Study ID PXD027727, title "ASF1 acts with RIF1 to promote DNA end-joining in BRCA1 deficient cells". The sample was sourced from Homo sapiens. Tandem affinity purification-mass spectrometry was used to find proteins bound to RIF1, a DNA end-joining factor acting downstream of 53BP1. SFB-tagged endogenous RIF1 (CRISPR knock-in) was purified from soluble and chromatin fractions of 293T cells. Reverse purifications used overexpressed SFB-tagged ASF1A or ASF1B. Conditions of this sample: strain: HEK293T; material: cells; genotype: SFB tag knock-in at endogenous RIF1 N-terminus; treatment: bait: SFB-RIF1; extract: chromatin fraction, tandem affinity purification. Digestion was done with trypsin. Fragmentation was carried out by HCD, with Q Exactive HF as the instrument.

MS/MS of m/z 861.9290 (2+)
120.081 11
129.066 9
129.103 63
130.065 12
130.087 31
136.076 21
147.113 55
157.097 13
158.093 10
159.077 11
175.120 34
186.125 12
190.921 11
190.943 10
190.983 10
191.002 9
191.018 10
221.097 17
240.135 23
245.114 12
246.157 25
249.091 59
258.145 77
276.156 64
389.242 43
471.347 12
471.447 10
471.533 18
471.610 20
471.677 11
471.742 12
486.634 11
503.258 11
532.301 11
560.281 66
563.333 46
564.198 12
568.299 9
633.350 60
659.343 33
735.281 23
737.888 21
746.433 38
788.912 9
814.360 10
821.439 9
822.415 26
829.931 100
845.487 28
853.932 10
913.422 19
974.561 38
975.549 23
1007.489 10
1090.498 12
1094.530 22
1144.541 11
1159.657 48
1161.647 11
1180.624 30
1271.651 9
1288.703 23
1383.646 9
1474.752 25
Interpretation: M(+15.99)TGEEGKEVITE(+14.02)IEK - 90%
PTMs: oxidation on M1 and methylation on E12
Elemental formula: C72H123N17O29S
Calculated monoisotopic mass: 1721.8393 Da
Mass error: +2.4 ppm
Backbone bonds with an ion: 9 of 14
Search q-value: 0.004
Protein match: Telomere-associated protein RIF1 (RIF1, Q5UIP0)
Protein positions: 37-51
Species: Homo sapiens
Neutral mass: 1721.843 Da
Residues whose order the peaks leave open: M1-T2, G3-E4, G6-V9
Peak annotations: y(1)-H2O = 129.103 | y(1)-NH3 = 130.087 | y(1) = 147.113 | internal-TG = 159.077 | internal-GK = 186.125 | a(2) = 221.097 | internal-TE(+14.02) = 245.114 | b(2) = 249.091 | y(2)-H2O = 258.145 | y(2) = 276.156 | y(3) = 389.242 | y(4) = 532.301 | b(5) = 564.198 | y(5) = 633.350 | y(13)++ = 737.888 | y(6) = 746.433 | b(8)-CH4SO = 814.360 | precursor-CH4SO++ = 829.931 | b(10) = 1090.498 | y(10) = 1159.657 | y(11) = 1288.703 | y(13) = 1474.752